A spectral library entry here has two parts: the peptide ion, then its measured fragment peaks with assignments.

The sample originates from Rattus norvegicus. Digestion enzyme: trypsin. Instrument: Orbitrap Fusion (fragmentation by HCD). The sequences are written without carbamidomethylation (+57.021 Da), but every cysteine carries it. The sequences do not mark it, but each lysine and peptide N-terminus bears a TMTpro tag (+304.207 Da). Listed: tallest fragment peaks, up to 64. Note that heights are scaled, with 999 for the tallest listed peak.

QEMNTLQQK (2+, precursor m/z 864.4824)
170.912 131
173.498 809
173.503 230
184.470 129
194.753 119
206.232 144
212.622 126
230.170 624
232.176 213
233.180 291
237.125 138
242.205 119
296.429 136
304.161 136
305.214 773 cleaved tag
315.724 162
322.240 290
335.695 172
337.024 132
348.702 141
387.764 143
388.288 228
399.034 143
405.277 283 a1
418.298 178
433.273 876 b1
451.320 999 y1
508.007 130
519.185 133
532.341 155
534.319 197 a2
554.132 135
561.369 145 y2-H2O
562.315 703 b2
562.352 255 y2-NH3
570.274 132
571.252 189
579.378 815 y2
644.416 134
645.426 201
651.330 148
689.424 153 y3-H2O
690.410 362 y3-NH3
693.355 408 b3
707.436 609 y3
807.397 505 b4
820.526 187 y4
855.972 214 precursor-NH3++
896.322 179
908.446 620 b5
921.567 287 y5
1003.519 166 b6-H2O
1019.542 158
1021.530 675 b6
1038.556 173
1149.589 401 b7
1277.641 159 b8
1556.801 262
1563.844 151
1566.816 204
1567.820 327
1571.833 340
1572.836 381
1677.895 178
ID confidence: very high

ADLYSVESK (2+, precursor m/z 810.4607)
173.150 49
173.500 364
230.170 669
232.177 53
233.180 239
248.194 51
305.215 560 cleaved tag
306.145 50
348.257 133 a1
362.236 95
362.273 51
376.252 260 b1
378.268 93
388.252 96
388.288 125
406.262 999
418.297 72
451.320 416 y1
461.305 58
477.335 187
487.320 190
491.278 995 b2
505.331 634
508.342 56
538.352 398 y2
562.352 81
562.388 50
576.366 81 a3
604.363 444 b3
606.378 541
624.389 188
633.278 50
644.394 117
649.385 82 y3-H2O
667.395 268 y3
695.404 59
739.432 111 a4
753.911 70
759.198 53
766.463 169 y4
767.426 356 b4
792.457 87
836.447 132 b5-H2O
853.495 345 y5
854.457 324 b5
925.534 72 a6
935.514 168 b6-H2O
953.526 213 b6
1016.558 135 y6
1082.569 240 b7
1123.053 49
1129.643 111 y7
1187.609 53
1214.594 53
1244.666 79 y8
1412.150 51
1441.761 67
1446.784 54
1458.774 138
1459.775 274
1462.785 126
1463.789 203
1464.793 377
1492.138 56
ID confidence: very high